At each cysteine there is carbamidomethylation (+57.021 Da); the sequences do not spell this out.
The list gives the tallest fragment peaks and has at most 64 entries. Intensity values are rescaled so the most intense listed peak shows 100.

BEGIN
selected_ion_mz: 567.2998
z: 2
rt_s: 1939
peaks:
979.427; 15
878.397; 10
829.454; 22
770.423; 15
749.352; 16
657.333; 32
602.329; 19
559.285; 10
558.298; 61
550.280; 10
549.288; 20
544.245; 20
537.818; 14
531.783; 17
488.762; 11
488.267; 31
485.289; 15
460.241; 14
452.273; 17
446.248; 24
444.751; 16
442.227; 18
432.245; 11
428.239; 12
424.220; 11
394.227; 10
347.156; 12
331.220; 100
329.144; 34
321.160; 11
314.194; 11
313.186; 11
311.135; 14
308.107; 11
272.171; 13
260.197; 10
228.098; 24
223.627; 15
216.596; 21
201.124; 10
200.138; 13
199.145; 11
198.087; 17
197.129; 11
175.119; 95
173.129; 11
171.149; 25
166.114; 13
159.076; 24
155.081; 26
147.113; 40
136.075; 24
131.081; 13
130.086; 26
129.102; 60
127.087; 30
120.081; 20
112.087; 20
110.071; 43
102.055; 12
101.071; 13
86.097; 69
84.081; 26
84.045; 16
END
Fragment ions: {"331.220": "y2+", "175.119": "y1+", "86.097": "imm. L/I", "558.298": "p-H2O++", "329.144": "b4-H2O+", "657.333": "y5-NH3+", "488.267": "y8++", "228.098": "b3-H2O+", "159.076": "b2+", "446.248": "y3+", "112.087": "imm. R-NH3", "544.245": "y4-NH3+", "442.227": "b5-H2O+", "531.783": "y9++", "444.751": "y7++", "770.423": "y6-NH3+", "460.241": "b5+", "131.081": "a2+", "428.239": "y3-H2O+", "347.156": "b4+", "314.194": "y2-NH3+", "432.245": "a5+", "394.227": "y6++"}
Peptide: ASSTLLDDRR
Assignment confidence: confident
Alternative assignments: -
PTMs: none
Precursor error: +1.2 ppm
Intensity explained: 48%
Cleavages seen: 8 of 9
Source protein: General vesicular transport factor p115 (Uso1, Q9Z1Z0)
Location: 31-40
Neutral mass: 1132.585 Da
Cleavage: one end was not made by the enzyme
Order not fixed by the main ion series: L6-D7

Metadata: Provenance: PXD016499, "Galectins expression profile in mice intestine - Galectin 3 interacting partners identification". The biological material was derived from Mus musculus. Proteolysis: trypsin. Peptides were fragmented with HCD.